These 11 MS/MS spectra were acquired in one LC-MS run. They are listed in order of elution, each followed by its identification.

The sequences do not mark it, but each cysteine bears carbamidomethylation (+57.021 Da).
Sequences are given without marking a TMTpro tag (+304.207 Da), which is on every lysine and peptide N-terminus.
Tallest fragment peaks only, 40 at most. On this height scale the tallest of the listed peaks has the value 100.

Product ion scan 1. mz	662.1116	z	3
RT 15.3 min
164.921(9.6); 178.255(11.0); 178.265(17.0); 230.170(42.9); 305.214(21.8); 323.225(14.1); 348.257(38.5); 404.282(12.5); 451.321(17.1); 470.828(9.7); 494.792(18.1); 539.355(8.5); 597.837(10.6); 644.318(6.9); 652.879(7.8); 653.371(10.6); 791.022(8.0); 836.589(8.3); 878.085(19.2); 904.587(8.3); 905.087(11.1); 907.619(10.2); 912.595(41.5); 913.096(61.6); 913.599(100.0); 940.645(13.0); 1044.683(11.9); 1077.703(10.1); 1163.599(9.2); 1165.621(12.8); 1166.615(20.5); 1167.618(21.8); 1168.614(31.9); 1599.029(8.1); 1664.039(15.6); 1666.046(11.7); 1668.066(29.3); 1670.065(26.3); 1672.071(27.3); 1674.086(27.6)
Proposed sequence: VKAHGKK - high, 90%
Modified residues: only the fixed ones
Measured neutral mass: 1983.313 Da
Assignments:
m/z 305.214: intact tag
m/z 404.282: b1+
m/z 451.321: y1+
m/z 470.828: y3++
m/z 539.355: y4++
m/z 791.022: y6++
m/z 836.589: b2+
m/z 907.619: b3+
m/z 940.645: y3+
m/z 1044.683: b4+
m/z 1077.703: y4+

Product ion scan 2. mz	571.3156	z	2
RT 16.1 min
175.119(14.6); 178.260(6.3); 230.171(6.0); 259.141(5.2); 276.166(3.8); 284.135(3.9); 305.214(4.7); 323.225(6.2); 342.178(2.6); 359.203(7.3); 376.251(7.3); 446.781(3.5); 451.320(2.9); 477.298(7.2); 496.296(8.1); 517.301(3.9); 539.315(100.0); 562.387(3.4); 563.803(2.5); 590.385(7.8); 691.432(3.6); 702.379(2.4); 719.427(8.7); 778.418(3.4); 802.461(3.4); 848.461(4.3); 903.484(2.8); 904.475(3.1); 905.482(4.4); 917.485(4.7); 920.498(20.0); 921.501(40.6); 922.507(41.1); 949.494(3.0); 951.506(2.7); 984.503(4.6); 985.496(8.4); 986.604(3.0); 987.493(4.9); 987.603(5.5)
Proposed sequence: ATIEM(+15.99)TR - very high, 99%
Modified residues: oxidation on M5
Measured neutral mass: 1140.617 Da
Assignments:
m/z 175.119: y1+
m/z 259.141: y2-NH3+
m/z 276.166: y2+
m/z 305.214: intact tag
m/z 359.203: y3-CH4SO+
m/z 376.251: b1+
m/z 477.298: b2+
m/z 539.315: parent-CH4SO++
m/z 562.387: a3+
m/z 590.385: b3+
m/z 691.432: a4+
m/z 702.379: y6-CH4SO+
m/z 719.427: b4+
m/z 802.461: b5-CH4SO+
m/z 949.494: b6-H2O+

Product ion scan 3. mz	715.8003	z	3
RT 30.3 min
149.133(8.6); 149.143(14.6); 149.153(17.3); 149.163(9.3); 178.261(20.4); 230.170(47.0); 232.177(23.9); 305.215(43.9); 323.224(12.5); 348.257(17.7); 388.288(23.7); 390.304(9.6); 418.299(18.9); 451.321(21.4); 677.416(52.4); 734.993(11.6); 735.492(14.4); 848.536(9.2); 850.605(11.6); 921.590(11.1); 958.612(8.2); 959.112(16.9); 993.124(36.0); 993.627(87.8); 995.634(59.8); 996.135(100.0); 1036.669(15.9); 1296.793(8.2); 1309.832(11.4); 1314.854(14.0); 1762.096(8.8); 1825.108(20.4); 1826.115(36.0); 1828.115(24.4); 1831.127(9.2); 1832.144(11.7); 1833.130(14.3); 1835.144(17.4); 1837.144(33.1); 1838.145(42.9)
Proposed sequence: LKGEKPEK - high, 90%
Modified residues: only the fixed ones
Measured neutral mass: 2144.379 Da
Assignments:
m/z 305.215: intact tag
m/z 390.304: a1+
m/z 418.299: b1+
m/z 451.321: y1+
m/z 677.416: y3+
m/z 734.993: b5++
m/z 735.492: b5++ isotope
m/z 850.605: b2+
m/z 1036.669: b4+

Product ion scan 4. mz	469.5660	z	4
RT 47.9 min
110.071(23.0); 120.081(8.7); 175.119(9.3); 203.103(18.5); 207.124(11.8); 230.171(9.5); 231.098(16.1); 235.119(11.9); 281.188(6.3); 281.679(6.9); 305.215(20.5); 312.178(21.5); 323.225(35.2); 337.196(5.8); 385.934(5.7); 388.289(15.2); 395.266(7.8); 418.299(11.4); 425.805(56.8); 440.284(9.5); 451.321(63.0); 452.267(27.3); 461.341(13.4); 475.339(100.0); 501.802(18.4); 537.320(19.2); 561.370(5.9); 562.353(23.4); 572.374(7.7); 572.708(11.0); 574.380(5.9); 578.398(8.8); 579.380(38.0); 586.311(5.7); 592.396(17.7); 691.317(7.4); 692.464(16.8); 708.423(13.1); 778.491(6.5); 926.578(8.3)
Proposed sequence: LKVPHLQK - very high, 99%
Modified residues: only the fixed ones
Measured neutral mass: 1874.235 Da
Assignments:
m/z 110.071: imm(H)
m/z 207.124: int(PH-CO)
m/z 235.119: int(PH)
m/z 281.679: y2-NH3++
m/z 305.215: intact tag
m/z 395.266: b5+++
m/z 418.299: b1+
m/z 425.805: b2++
m/z 451.321: y1+
m/z 475.339: b3++
m/z 561.370: y2-H2O+
m/z 562.353: y2-NH3+
m/z 579.380: y2+
m/z 592.396: b5++
m/z 692.464: y3+
m/z 926.578: y5+

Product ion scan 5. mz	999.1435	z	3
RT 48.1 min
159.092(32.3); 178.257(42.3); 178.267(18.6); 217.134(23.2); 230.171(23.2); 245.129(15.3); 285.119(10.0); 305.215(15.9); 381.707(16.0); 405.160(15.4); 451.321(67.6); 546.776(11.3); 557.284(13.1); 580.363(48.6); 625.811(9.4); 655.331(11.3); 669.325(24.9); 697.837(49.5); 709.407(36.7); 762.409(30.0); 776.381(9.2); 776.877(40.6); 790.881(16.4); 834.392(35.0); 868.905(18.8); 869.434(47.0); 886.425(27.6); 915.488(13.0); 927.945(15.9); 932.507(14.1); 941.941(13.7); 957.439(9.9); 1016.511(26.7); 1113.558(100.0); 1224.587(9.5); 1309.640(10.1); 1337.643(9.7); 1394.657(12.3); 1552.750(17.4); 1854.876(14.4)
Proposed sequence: ERGDAVCTGSGWSSQPFCEEK - very high, 99%
Modified residues: only the fixed ones
Measured neutral mass: 2994.409 Da
Assignments:
m/z 159.092: imm(W)
m/z 217.134: int(PF-CO)
m/z 245.129: int(PF)
m/z 305.215: intact tag
m/z 381.707: b4++
m/z 405.160: int(PFC)
m/z 451.321: y1+
m/z 546.776: b7++
m/z 557.284: y6++
m/z 580.363: y2+
m/z 625.811: b9++
m/z 669.325: b10++
m/z 697.837: b11++
m/z 709.407: y3+
m/z 762.409: b4+
m/z 790.881: b12++
m/z 834.392: b13++
m/z 868.905: b14-H2O++
m/z 869.434: y4+
m/z 915.488: b6-NH3+
m/z 932.507: b6+
m/z 941.941: b15++
m/z 1016.511: y5+
m/z 1113.558: y6+
m/z 1224.587: y7-NH3+
m/z 1337.643: b10+
m/z 1394.657: b11+

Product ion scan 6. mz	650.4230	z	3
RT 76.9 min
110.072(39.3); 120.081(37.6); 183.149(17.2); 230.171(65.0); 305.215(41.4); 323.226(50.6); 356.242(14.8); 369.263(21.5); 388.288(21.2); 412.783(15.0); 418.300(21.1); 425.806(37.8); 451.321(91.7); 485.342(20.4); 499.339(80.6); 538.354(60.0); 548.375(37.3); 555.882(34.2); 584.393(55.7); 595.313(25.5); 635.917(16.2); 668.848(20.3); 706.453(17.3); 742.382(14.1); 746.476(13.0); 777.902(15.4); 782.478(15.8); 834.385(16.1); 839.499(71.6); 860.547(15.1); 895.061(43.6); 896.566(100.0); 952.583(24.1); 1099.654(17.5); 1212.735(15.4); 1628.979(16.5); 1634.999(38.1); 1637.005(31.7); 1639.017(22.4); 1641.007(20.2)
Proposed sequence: KLFIGMISK - very high, 99%
Modified residues: only the fixed ones
Measured neutral mass: 1948.247 Da
Assignments:
m/z 120.081: imm(F)
m/z 305.215: intact tag
m/z 369.263: b1++
m/z 425.806: b2++
m/z 451.321: y1+
m/z 499.339: b3++
m/z 538.354: y2+
m/z 555.882: b4++
m/z 584.393: b5++
m/z 706.453: b7++
m/z 782.478: y4+
m/z 839.499: y5+
m/z 952.583: y6+
m/z 1099.654: y7+
m/z 1212.735: y8+

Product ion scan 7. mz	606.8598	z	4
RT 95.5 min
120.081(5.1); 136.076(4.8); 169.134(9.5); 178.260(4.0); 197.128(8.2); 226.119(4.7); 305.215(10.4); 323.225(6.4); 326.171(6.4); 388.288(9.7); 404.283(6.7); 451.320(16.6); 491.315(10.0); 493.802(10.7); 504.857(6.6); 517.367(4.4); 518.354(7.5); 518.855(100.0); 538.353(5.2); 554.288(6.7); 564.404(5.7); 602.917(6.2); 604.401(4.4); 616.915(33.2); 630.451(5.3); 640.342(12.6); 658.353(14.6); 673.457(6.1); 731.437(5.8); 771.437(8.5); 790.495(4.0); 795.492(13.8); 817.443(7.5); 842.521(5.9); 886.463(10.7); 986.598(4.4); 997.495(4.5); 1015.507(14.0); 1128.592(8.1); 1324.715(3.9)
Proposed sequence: VSLKPVIEDLSM(+15.99)ELAR - high, 90%
Modified residues: oxidation on M12
Measured neutral mass: 2423.410 Da
Assignments:
m/z 169.134: int(PV-CO)
m/z 197.128: int(PV)
m/z 305.215: intact tag
m/z 404.283: b1+
m/z 491.315: b2+
m/z 518.855: b4++
m/z 604.401: b3+
m/z 616.915: b6++
m/z 658.353: y6-CH4SO+
m/z 673.457: b7++
m/z 771.437: y7-CH4SO+
m/z 795.492: b9++
m/z 886.463: y8-CH4SO+
m/z 1015.507: y9-CH4SO+
m/z 1128.592: y10-CH4SO+
m/z 1324.715: y12-CH4SO+

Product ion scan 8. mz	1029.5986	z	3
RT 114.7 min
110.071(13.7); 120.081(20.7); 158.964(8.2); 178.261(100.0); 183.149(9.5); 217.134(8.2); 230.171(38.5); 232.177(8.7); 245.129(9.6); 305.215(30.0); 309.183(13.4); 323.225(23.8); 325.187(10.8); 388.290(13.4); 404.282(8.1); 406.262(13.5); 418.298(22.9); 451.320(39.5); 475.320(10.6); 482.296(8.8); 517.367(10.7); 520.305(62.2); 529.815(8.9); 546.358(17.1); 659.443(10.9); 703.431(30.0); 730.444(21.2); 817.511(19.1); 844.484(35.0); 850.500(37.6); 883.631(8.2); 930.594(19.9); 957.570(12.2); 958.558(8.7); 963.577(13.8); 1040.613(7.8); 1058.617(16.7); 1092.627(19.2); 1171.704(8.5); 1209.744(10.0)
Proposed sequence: TNPLNITLPFSFIDYYKK - very high, 99%
Modified residues: only the fixed ones
Measured neutral mass: 3085.774 Da
Assignments:
m/z 120.081: imm(F)
m/z 305.215: intact tag
m/z 325.187: int(NPL)
m/z 406.262: b1+
m/z 451.320: y1+
m/z 520.305: b2+
m/z 730.444: b4+
m/z 844.484: b5+
m/z 883.631: y2+
m/z 957.570: b6+
m/z 1040.613: b7-H2O+
m/z 1058.617: b7+
m/z 1171.704: b8+
m/z 1209.744: y4+

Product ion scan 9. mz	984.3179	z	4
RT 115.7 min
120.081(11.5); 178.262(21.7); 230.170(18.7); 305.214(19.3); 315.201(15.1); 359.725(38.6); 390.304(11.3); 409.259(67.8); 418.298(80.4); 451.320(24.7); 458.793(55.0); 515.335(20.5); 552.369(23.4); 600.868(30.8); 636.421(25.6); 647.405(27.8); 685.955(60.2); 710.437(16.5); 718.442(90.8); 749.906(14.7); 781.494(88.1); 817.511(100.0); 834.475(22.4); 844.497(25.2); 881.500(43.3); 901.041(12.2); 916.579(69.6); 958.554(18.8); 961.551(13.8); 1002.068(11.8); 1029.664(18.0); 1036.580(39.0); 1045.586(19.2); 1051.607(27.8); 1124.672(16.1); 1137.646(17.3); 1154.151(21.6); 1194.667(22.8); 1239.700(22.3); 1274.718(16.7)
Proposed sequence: GITAAVVINGSVAAVGNTISYKDETIPPVSLLR - high, 85%
Modified residues: only the fixed ones
Measured neutral mass: 3933.242 Da
Assignments:
m/z 305.214: intact tag
m/z 647.405: b4+
m/z 718.442: b5+
m/z 781.494: y7+
m/z 817.511: b6+
m/z 916.579: b7+
m/z 961.551: y14++
m/z 1029.664: b8+
m/z 1124.672: y10+
m/z 1154.151: y18++
m/z 1194.667: y19-H2O++
m/z 1239.700: y11+
m/z 1274.718: y21++

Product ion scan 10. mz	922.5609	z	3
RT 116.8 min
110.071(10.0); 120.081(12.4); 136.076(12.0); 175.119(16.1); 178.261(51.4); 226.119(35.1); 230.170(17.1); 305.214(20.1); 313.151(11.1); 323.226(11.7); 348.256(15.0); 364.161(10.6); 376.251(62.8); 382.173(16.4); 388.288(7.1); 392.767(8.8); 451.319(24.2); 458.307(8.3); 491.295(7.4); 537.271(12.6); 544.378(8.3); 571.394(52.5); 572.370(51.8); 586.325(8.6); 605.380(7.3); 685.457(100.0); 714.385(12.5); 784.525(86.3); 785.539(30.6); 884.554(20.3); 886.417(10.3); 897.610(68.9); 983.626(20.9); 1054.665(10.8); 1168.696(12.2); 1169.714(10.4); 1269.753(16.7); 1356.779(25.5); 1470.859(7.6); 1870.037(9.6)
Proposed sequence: APVIVIPQSSLSTNAVVVDLGLIR - high, 90%
Modified residues: only the fixed ones
Measured neutral mass: 2764.661 Da
Assignments:
m/z 175.119: y1+
m/z 226.119: int(PQ)
m/z 305.214: intact tag
m/z 313.151: int(PQS)
m/z 348.256: a1+
m/z 376.251: b1+
m/z 458.307: y4+
m/z 544.378: a3+
m/z 571.394: y5+
m/z 572.370: b3+
m/z 685.457: b4+
m/z 784.525: b5+
m/z 884.554: y8+
m/z 897.610: b6+
m/z 983.626: y9+
m/z 1054.665: y10+
m/z 1168.696: y11+
m/z 1269.753: y12+
m/z 1356.779: y13+

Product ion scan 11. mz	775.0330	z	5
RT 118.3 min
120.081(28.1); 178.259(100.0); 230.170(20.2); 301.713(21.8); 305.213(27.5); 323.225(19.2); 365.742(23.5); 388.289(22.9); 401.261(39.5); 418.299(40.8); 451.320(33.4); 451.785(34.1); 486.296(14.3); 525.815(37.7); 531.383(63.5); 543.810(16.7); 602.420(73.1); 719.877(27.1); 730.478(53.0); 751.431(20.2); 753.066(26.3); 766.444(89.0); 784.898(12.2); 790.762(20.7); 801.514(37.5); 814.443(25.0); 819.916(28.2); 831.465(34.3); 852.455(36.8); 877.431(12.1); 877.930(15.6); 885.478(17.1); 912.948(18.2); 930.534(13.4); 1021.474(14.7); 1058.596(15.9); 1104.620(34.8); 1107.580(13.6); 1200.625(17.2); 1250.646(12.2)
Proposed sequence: ILAQATSDLVNAIKADAEGESDLENSRK - very high, 99%
Modified residues: only the fixed ones
Measured neutral mass: 3870.129 Da
Assignments:
m/z 305.213: intact tag
m/z 418.299: b1+
m/z 451.320: y1+
m/z 525.815: y6++
m/z 531.383: b2+
m/z 602.420: b3+
m/z 719.877: y10++
m/z 730.478: b4+
m/z 753.066: y15+++
m/z 790.762: y16+++
m/z 801.514: b5+
m/z 814.443: y17+++
m/z 819.916: y12++
m/z 852.455: y18+++
m/z 877.431: y13++
m/z 877.930: y13++ isotope
m/z 885.478: y19+++
m/z 912.948: y14++
m/z 1104.620: b8+

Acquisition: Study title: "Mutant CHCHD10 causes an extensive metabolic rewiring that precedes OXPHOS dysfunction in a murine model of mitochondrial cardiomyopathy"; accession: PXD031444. Organism(s): Mus musculus. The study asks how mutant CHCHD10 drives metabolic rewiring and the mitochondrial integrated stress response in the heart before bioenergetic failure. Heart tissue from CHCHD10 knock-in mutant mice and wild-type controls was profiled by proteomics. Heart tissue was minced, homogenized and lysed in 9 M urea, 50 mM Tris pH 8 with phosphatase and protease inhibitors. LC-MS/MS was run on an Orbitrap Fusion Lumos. The sample: material: heart. Peptides were generated by digestion with trypsin. Precursors were fragmented using HCD; instrument: Orbitrap Fusion Lumos.